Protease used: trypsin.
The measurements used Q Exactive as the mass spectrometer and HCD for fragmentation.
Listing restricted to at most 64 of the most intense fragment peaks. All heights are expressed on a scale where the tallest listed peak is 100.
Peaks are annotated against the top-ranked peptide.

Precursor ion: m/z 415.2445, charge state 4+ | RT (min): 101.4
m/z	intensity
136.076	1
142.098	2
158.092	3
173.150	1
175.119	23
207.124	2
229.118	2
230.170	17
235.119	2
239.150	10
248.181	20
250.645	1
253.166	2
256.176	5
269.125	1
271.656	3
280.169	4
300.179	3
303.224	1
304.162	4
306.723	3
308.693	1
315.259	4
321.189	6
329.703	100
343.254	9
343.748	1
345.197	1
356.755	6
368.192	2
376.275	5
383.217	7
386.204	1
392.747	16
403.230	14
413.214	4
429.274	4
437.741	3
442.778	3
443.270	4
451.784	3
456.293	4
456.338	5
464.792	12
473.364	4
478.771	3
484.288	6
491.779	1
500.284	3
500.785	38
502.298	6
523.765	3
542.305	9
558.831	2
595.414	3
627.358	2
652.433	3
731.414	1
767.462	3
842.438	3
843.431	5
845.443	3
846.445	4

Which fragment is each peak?
* 175.119 = y1
* 304.162 = y2
* 403.230 = y3
* 280.169 = y4(2+)
* 329.703 = y5(2+)
* 437.741 = y7(2+)
* 523.765 = y9(2+)
* 343.254 = b1
* 456.338 = b2
* 306.723 = b3(2+)
* 392.747 = b5(2+)
* 443.270 = b6(2+)
* 500.785 = b7(2+)
* 158.092 = y1-NH3
* 386.204 = y3-NH3
* 542.305 = y4-NH3
* 271.656 = y4-NH3(2+)
* 321.189 = y5-NH3(2+)
* 595.414 = b3-NH3
* 652.433 = b4-NH3
* 767.462 = b5-NH3
* 491.779 = b7-H2O(2+)
* 315.259 = a1
* 229.118 = VE internal
* 256.176 = VR internal
* 484.288 = VRVE internal
* 230.170 = intact tag

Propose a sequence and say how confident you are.
(+229.16)-LLRGDTDVRVER
How sure: 99%